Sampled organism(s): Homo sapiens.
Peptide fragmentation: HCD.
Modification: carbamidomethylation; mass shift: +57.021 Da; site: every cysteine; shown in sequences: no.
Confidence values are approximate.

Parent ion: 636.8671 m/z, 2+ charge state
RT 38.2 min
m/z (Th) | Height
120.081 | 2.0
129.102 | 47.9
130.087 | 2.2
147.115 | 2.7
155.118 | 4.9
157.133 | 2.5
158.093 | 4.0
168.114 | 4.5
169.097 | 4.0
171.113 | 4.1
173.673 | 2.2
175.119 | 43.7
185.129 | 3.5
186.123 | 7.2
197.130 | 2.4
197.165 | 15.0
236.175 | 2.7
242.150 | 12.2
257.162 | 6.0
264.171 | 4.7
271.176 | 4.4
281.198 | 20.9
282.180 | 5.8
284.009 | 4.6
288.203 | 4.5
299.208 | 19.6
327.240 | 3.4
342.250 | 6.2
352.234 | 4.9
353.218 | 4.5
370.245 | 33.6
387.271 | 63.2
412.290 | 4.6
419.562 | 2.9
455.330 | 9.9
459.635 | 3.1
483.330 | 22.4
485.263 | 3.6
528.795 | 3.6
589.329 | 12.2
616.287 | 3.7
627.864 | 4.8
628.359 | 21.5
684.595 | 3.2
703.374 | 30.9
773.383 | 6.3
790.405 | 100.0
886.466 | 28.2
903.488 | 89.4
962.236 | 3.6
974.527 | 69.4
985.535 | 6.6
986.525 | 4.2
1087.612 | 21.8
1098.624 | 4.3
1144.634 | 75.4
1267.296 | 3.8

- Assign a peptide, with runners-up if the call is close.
  KGLALSNSDVIR - 0.99

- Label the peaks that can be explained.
  175.119 is y1, 288.203 is y2, 387.271 is y3, 589.329 is y5, 703.374 is y6, 790.405 is y7, 903.488 is y8, 974.527 is y9, 1087.612 is y10, 1144.634 is y11, 186.123 is b2, 299.208 is b3, 370.245 is b4, 483.330 is b5, 886.466 is b9, 985.535 is b10, 1098.624 is b11, 158.093 is y1-NH3, 271.176 is y2-NH3, 773.383 is y7-NH3, 168.114 is b2-H2O, 169.097 is b2-NH3, 281.198 is b3-H2O, 282.180 is b3-NH3, 352.234 is b4-H2O, 353.218 is b4-NH3, 342.250 is a4, 627.864 is prec-H2O++, 628.359 is prec-NH3++, 157.133 is LA-CO internal, 171.113 is GL internal, 185.129 is LA internal, 242.150 is GLA internal